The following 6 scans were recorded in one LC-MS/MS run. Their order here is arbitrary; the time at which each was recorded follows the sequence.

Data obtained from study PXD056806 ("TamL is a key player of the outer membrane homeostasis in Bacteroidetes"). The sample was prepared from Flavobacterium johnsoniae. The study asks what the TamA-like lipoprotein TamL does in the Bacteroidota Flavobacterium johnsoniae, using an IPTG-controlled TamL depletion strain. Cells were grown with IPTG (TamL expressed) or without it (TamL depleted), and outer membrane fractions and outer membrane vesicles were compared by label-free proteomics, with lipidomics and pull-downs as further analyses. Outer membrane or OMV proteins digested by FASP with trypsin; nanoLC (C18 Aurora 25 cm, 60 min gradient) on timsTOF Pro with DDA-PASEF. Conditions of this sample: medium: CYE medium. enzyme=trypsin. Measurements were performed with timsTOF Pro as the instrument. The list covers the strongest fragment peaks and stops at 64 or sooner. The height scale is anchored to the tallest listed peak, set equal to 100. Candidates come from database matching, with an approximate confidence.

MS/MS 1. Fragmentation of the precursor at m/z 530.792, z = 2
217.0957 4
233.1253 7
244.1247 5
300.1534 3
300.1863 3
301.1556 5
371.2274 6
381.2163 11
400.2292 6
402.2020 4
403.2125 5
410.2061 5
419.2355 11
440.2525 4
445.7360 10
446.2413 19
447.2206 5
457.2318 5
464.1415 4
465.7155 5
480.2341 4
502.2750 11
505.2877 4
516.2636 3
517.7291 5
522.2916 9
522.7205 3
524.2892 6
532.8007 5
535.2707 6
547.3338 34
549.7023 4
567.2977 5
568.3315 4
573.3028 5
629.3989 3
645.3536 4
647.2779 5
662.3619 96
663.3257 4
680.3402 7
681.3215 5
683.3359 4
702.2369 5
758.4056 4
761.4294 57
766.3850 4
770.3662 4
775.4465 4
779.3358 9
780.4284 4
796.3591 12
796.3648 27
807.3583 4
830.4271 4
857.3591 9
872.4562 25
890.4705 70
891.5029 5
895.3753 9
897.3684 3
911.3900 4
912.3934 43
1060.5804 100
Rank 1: GIEVDKFPR
Match confidence: confident, 99%
Ions assigned:
662.36 y5
890.47 y7
761.43 y6
547.33 y4
872.46 y7-H2O
381.22 y6(2+)
419.24 y3
502.28 y8(2+)
445.74 y7(2+)
300.15 b3
Eluted at 35.9 min

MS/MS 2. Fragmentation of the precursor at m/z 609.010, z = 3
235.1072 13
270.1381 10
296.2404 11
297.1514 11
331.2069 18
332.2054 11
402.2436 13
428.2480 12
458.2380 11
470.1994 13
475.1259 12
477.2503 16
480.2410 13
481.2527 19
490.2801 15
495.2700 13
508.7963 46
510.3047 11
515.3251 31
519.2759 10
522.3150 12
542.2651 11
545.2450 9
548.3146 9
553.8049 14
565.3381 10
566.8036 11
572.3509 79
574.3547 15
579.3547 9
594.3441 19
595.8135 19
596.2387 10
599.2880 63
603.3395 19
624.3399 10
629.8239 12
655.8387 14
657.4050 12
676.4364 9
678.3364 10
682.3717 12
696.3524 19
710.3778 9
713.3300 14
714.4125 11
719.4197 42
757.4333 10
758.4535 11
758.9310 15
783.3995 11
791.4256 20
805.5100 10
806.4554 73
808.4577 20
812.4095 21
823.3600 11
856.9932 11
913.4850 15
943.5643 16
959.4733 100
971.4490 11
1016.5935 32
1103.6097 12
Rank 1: NTVLMHIPISFGLAVGR
Match confidence: confident, 99%
Ions assigned:
572.35 y6
806.46 y8
508.80 y10(2+)
719.42 y7
1016.59 y10
515.33 y5
791.43 b7-H2O
696.35 b6
603.34 prec-NH3(3+)
331.21 y3
553.80 b10(2+)
655.84 b12(2+)
402.24 y4
495.27 internal LMHI
428.25 b4
297.15 b3-H2O
542.27 b5-NH3
565.34 y11(2+)
678.34 b6-H2O
Eluted at 77.8 min

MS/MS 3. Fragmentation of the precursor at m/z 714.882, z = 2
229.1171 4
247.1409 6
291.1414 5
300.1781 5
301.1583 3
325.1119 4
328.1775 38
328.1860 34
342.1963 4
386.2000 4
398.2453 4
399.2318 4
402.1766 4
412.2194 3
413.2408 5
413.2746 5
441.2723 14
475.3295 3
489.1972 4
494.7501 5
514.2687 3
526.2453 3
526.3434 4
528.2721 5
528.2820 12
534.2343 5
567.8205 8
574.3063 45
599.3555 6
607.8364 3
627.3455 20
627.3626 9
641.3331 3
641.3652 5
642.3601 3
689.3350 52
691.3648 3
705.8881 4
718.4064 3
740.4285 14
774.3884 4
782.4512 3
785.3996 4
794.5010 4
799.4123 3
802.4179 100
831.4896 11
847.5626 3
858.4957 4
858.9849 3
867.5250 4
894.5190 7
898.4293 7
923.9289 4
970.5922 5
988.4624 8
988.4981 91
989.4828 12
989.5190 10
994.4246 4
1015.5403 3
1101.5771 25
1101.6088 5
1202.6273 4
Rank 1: VDILWLDGGWVR
Match confidence: confident, 99%
Ions assigned:
802.42 y7
988.50 y8
689.34 y6
574.31 y5
328.19 b3
1101.58 y9
627.35 b5
441.27 b4
740.43 b6
528.28 internal DILW
599.36 a5
413.27 a4
494.75 y8(2+)
229.12 internal DI
705.89 prec-H2O(2+)
785.40 y7-NH3
607.84 y10(2+)
Eluted at 80.5 min

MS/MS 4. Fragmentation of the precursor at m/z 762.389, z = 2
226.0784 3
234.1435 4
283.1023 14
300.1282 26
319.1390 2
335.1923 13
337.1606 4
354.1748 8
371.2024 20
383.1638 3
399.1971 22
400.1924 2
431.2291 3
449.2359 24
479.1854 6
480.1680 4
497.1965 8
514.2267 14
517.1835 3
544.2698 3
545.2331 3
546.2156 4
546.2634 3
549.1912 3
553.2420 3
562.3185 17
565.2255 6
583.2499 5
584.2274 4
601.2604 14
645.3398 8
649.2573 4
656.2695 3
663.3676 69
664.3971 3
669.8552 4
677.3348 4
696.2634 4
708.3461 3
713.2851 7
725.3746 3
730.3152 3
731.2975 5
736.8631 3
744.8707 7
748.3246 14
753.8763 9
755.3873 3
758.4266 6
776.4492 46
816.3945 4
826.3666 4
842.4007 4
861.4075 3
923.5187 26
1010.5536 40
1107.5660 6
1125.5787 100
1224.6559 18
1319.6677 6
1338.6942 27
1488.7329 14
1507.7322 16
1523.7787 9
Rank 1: GQNVDSFITLNTSK
Match confidence: confident, 99%
Ions assigned:
1125.58 y10
663.37 y6
776.45 y7
1010.55 y9
1338.69 y12
923.52 y8
300.13 b3
449.24 y4
399.20 b4
371.20 a4
1224.66 y11
562.32 y5
283.10 b3-NH3
601.26 b6
748.32 b7
514.23 b5
335.19 y3
753.88 prec-NH3(2+)
1523.78 prec
497.20 b5-NH3
1107.57 y10-H2O
583.25 b6-H2O
731.30 b7-NH3
669.86 y12(2+)
584.23 b6-NH3
234.14 y2
431.23 y4-H2O
861.41 b8
730.32 b7-H2O
725.37 y13-NH3(2+)
Eluted at 59.8 min

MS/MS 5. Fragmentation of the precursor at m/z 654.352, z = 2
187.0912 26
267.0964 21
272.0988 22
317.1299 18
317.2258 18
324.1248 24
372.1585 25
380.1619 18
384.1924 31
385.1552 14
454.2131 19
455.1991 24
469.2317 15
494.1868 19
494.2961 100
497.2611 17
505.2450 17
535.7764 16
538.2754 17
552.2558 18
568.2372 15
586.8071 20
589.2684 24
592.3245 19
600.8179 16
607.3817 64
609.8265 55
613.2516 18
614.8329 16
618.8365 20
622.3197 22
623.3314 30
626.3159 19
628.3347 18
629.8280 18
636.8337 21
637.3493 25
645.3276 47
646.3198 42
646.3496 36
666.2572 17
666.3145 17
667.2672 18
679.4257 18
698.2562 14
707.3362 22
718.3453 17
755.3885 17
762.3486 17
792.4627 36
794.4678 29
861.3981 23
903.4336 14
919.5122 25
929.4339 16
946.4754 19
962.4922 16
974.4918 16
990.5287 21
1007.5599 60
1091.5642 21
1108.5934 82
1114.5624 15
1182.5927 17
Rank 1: AQTTNNAIFTVK
Match confidence: confident, 99%
Ions assigned:
494.30 y4
1108.59 y10
607.38 y5
1007.56 y9
609.83 y11-H2O(2+)
792.46 y7
384.19 b4-H2O
1091.56 y10-NH3
990.53 y9-NH3
618.84 y11(2+)
613.25 b6-NH3
Eluted at 42.6 min

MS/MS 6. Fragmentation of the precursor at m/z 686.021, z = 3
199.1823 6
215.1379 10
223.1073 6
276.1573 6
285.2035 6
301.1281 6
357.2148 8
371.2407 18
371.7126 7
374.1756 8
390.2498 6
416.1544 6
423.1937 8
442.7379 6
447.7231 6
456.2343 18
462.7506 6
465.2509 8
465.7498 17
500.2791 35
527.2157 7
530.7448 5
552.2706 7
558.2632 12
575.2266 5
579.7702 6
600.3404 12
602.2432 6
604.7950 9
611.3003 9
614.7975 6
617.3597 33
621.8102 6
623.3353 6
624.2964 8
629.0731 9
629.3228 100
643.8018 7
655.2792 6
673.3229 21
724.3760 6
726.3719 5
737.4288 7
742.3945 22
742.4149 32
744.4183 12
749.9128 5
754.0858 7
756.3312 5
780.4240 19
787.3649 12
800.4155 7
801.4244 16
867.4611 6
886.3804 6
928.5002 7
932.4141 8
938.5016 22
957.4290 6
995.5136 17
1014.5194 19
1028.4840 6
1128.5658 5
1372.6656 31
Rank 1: IIELMEAVDNWIEEPVR
Match confidence: confident, 99%
Ions assigned:
629.32 y5
500.28 y4
742.41 y6
1014.52 b9
371.24 y3
456.23 y7-NH3(2+)
600.34 b5
374.18 internal ELM
928.50 y7
800.42 b7
371.71 y6(2+)
416.15 internal DNW
199.18 a2
1128.57 b10
Eluted at 83.8 min